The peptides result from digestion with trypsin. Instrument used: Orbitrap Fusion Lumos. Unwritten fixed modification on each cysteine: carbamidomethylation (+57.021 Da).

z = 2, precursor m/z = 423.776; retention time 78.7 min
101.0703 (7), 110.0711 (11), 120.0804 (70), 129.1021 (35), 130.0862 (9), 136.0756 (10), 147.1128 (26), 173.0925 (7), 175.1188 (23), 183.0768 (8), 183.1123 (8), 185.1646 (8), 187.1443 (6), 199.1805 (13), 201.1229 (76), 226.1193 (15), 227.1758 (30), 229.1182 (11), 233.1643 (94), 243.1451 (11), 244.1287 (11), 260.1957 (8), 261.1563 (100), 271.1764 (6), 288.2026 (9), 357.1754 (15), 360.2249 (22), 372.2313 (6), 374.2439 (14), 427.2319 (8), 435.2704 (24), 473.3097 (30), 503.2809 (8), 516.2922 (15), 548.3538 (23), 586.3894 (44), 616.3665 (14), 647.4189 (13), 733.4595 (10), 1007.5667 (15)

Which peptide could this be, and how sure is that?
LFLLVNK
Conf.: 99%

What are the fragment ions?
120.0804 = immonium F, 129.1021 = y1-H2O, 130.0862 = y1-NH3, 147.1128 = y1, 199.1805 = int. LL-CO, 227.1758 = int. LL, 233.1643 = a2, 243.1451 = b2-H2O, 244.1287 = y2-NH3, 261.1563 = b2, 360.2249 = y3, 374.2439 = b3, 473.3097 = y4, 586.3894 = b5, 733.4595 = y6

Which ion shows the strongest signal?
The m/z 261.1563 peak is b2, meaning the first 2 residues (LF), charge 1+.

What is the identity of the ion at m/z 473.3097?
m/z 473.3097 corresponds to y4, i.e. the last 4 residues (LVNK), charge 1+.

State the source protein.
Glutathione S-transferase theta class 1 (g.31393, A0A1B6F1V4, Cuerna arida), residues 20 to 26.